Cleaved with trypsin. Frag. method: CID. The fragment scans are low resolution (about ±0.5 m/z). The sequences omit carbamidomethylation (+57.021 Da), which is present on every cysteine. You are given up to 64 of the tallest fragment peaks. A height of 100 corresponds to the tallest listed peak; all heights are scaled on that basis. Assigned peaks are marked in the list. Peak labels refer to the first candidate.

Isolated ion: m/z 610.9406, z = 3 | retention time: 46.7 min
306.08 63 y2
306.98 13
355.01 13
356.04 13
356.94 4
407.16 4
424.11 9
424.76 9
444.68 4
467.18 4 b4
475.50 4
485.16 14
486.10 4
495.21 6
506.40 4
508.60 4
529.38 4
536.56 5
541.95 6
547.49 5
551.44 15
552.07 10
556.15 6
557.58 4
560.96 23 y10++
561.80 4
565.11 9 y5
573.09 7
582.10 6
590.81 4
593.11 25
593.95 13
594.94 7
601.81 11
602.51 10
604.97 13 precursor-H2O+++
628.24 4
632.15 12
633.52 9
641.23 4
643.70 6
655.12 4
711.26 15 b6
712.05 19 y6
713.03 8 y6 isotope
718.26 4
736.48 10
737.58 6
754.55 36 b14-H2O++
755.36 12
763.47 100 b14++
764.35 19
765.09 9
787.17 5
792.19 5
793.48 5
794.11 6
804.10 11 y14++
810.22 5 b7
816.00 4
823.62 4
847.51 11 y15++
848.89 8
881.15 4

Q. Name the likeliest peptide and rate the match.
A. HSLEEDVATHFSGDMR (confident)

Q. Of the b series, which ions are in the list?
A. b4, b6, b7 and b14.

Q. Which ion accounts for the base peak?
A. Peak at m/z 763.47, assigned b14++: the first 14 residues (HSLEEDVATHFSGD), charge 2+.

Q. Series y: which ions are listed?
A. y2, y5, y6, y10, y14 and y15.